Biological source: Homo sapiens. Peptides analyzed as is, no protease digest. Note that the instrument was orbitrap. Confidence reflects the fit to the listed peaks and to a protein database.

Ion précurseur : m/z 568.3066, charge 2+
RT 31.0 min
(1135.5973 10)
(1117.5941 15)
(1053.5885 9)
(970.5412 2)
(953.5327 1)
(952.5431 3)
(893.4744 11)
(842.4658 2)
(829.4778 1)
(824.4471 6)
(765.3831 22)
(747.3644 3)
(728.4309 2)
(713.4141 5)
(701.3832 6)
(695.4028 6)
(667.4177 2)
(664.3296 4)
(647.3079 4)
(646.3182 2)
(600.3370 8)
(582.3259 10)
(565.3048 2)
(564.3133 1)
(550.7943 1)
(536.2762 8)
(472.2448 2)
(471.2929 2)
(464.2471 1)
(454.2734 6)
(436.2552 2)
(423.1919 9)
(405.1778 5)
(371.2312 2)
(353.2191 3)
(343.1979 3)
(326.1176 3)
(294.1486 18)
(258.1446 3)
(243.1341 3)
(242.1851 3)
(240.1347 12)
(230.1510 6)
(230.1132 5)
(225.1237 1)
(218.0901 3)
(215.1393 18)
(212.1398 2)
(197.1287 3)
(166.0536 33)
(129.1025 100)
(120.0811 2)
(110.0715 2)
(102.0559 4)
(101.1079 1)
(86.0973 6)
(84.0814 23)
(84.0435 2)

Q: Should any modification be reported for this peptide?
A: Yep: oxidation on M9.

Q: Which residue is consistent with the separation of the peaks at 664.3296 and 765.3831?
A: A gap of 101.0535 fits threonine (T), residue mass 101.0477.

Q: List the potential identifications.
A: ELKTQIEKM(+15.99) - 99%

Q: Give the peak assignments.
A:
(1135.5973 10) ?
(1117.5941 15) ?
(1053.5885 9) ?
(970.5412 2) ?
(953.5327 1) b8-NH3
(952.5431 3) b8-H2O
(893.4744 11) y7
(842.4658 2) b7
(829.4778 1) y7-CH4SO
(824.4471 6) b7-H2O
(765.3831 22) y6
(747.3644 3) y6-H2O
(728.4309 2) ?
(713.4141 5) b6
(701.3832 6) y6-CH4SO
(695.4028 6) b6-H2O
(667.4177 2) ?
(664.3296 4) y5
(647.3079 4) y5-NH3
(646.3182 2) y5-H2O
(600.3370 8) b5
(582.3259 10) b5-H2O
(565.3048 2) ?
(564.3133 1) ?
(550.7943 1) ?
(536.2762 8) y4
(472.2448 2) internal TQIE
(471.2929 2) internal LKTQ
(464.2471 1) ?
(454.2734 6) ?
(436.2552 2) ?
(423.1919 9) y3
(405.1778 5) y3-H2O
(371.2312 2) b3
(353.2191 3) b3-H2O
(343.1979 3) internal TQI
(326.1176 3) ?
(294.1486 18) y2
(258.1446 3) internal EK
(243.1341 3) b2
(242.1851 3) internal LK
(240.1347 12) internal EK-H2O
(230.1510 6) y2-CH4SO
(230.1132 5) internal TQ
(225.1237 1) b2-H2O
(218.0901 3) ?
(215.1393 18) a2
(212.1398 2) ?
(197.1287 3) ?
(166.0536 33) y1
(129.1025 100) ?
(120.0811 2) ?
(110.0715 2) ?
(102.0559 4) a1
(101.1079 1) immonium K
(86.0973 6) immonium L/I
(84.0814 23) immonium K-NH3
(84.0435 2) immonium E-H2O

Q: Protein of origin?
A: CAP-Gly domain-containing linker protein 1 (CLIP1, P30622), residues 658 to 666.

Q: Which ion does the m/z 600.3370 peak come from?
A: At m/z 600.3370 the ion is b5, which denotes the first 5 residues (ELKTQ), charge 1+.

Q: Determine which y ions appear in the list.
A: y1, y2, y3, y4, y5, y6 and y7.

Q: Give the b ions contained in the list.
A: b2, b3, b5, b6 and b7.